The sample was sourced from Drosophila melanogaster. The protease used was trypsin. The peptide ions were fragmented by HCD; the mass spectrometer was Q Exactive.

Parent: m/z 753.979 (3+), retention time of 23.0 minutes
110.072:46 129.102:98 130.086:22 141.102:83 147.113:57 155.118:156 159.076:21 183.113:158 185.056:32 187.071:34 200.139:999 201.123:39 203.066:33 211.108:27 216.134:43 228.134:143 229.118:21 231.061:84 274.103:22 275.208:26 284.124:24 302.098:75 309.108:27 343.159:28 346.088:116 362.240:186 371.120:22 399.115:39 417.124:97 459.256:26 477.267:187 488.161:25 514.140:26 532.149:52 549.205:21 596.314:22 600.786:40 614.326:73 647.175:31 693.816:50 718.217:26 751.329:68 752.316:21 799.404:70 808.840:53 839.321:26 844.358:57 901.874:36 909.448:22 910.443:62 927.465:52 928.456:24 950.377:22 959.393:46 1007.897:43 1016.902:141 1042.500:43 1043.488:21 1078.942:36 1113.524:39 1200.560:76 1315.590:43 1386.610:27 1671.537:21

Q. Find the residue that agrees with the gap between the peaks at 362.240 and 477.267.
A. Taking the difference yields 115.027, in agreement with asparagine (N) with deamidation, residue mass 115.027.

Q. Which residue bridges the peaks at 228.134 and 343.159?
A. For a gap of 115.025, the match is aspartate (D), with residue mass 115.027.

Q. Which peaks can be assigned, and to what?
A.
* 147.113 = y1 +K
* 275.208 = y2 +K
* 362.240 = y3 +S
* 477.267 = y4 +N(deam)
* 614.326 = y5 +H
* 799.404 = y7 +GQ
* 927.465 = y8 +Q
* 1042.500 = y9 +D
* 1113.524 = y10 +A
* 1200.560 = y11 +S
* 600.786 = y11++
* 1315.590 = y12 +D
* 693.816 = y13++ +A
* 751.329 = y14++ +D
* 808.840 = y15++ +D
* 844.358 = y16++ +A
* 901.874 = y17++ +D
* 959.393 = y18++ +D
* 1016.902 = y19++ +D
* 228.134 = b2 +NI
* 343.159 = b3 +D
* 129.102 = y1-H2O
* 130.086 = y1-NH3
* 459.256 = y4-H2O
* 596.314 = y5-H2O
* 909.448 = y8-H2O
* 910.443 = y8-NH3
* 950.377 = y18-H2O++
* 1007.897 = y19-H2O++
* 211.108 = b2-NH3
* 200.139 = a2
* 159.076 = int(SA)
* 185.056 = int(DS-H2O)
* 187.071 = int(DA)
* 201.123 = int(ID-CO)
* 203.066 = int(DS)
* 216.134 = int(SK)
* 229.118 = int(ID)
* 231.061 = int(DD)
* 274.103 = int(ADS)
* 302.098 = int(DDA)
* 346.088 = int(DDD)
* 417.124 = int(DDDA)
* 110.072 = H immonium

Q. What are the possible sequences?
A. NIDDDADDADSADQGQHN(deam)SKK
Estimated confidence: 99%

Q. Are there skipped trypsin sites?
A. The sequence shows 1: after K20.

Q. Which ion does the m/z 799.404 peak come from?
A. m/z 799.404 is due to y7, that is, the last 7 residues (GQHNSKK), charge 1+.

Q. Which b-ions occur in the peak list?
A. b2 and b3.

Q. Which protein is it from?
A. Chromosomal protein D1 (D1, P22058), residues 289 to 309.